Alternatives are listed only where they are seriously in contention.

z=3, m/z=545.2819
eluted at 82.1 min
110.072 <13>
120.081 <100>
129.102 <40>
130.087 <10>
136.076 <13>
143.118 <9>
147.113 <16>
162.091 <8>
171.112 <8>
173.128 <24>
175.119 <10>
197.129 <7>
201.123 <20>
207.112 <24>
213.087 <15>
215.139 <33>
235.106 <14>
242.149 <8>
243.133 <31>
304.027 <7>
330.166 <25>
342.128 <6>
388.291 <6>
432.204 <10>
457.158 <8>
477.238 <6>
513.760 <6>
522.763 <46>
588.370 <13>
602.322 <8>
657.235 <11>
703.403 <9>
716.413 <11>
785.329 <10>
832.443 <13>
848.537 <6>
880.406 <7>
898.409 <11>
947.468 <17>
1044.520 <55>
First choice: FSIEIPDEDAEKIK, 99%
Modifications: none
Calculated monoisotopic mass: 1632.8247 Da
Error: -0.5 ppm
Backbone bonds with an ion: 9 of 13
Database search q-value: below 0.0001
Species: Helicobacter cinaedi
Residues the ladder does not order: F1-S2, I3-E4, A10-E11, K12-I13
Assigned peaks:
110.072 <13> = ?
120.081 <100> = imm. F
129.102 <40> = y1-H2O
130.087 <10> = y1-NH3
136.076 <13> = ?
143.118 <9> = ?
147.113 <16> = y1
162.091 <8> = ?
171.112 <8> = ?
173.128 <24> = SI-CO internal
175.119 <10> = ?
197.129 <7> = ?
201.123 <20> = SI internal
207.112 <24> = a2
213.087 <15> = PD internal
215.139 <33> = IE-CO internal
235.106 <14> = b2
242.149 <8> = ?
243.133 <31> = IE internal
304.027 <7> = ?
330.166 <25> = SIE internal
342.128 <6> = PDE internal
388.291 <6> = y3
432.204 <10> = ?
457.158 <8> = PDED internal
477.238 <6> = b4
513.760 <6> = y9-H2O^2
522.763 <46> = y9^2
588.370 <13> = y5
602.322 <8> = ?
657.235 <11> = PDEDAE internal
703.403 <9> = y6
716.413 <11> = ?
785.329 <10> = ?
832.443 <13> = y7
848.537 <6> = ?
880.406 <7> = ?
898.409 <11> = ?
947.468 <17> = y8
1044.520 <55> = y9

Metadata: Sample: Helicobacter cinaedi CCUG 18818 = ATCC BAA-847. The sample: strain: ATCC BAA-847. Digestion was done with trypsin. The mass spectrometer used for acquisition was Q Exactive HF.